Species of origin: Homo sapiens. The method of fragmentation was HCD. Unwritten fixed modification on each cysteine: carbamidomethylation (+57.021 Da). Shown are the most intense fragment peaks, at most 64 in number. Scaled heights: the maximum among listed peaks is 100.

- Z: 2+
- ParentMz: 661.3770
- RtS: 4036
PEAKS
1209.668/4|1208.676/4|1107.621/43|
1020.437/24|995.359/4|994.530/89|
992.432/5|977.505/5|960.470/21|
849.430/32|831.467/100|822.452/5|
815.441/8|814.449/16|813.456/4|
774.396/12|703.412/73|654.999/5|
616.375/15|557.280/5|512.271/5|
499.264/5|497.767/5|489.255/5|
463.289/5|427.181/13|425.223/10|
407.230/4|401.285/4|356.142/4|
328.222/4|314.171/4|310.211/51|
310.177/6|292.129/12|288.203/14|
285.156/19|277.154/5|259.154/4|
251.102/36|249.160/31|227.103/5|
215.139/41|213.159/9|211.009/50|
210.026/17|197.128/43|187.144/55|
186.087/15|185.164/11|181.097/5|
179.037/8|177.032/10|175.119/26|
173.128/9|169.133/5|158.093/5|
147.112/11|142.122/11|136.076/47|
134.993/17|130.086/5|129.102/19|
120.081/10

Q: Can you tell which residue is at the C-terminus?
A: Arginine, R.

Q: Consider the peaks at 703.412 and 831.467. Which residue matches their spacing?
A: A residue mass of 128.059, that of glutamine (Q), matches the observed gap of 128.055.

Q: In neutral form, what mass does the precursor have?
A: Using (m/z − 1.00728) × 2, the mass is 1320.739 Da.

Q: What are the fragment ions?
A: 175.12 = y1 +R, 288.20 = y2 +L, 401.29 = y3 +I, 616.38 = y5 +NT, 703.41 = y6 +S, 831.47 = y7 +Q, 994.53 = y8 +Y, 497.77 = y8++, 1107.62 = y9 +L, 1208.68 = y10 +T, 215.14 = b2 +LT, 328.22 = b3 +L, 158.09 = y1-NH3, 813.46 = y7-H2O, 814.45 = y7-NH3, 407.23 = y7-H2O++, 977.51 = y8-NH3, 489.26 = y8-NH3++, 197.13 = b2-H2O, 310.21 = b3-H2O, 187.14 = a2, 249.16 = internal LY-CO, 277.15 = internal LY, 292.13 = internal YQ, 136.08 = Y immonium

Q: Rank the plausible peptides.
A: LTLYQSNTILR (99%)

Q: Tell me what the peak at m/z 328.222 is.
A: The signal at m/z 328.222 is annotated b3: the first 3 residues (LTL), charge 1+.

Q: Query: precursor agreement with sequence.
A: The calculated m/z equals 661.3774; accordingly, the error equals -0.5 ppm.

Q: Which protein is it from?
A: Glutathione S-transferase P (GSTP1, P09211), residues 61 to 71.

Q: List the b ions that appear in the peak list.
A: b2 and b3.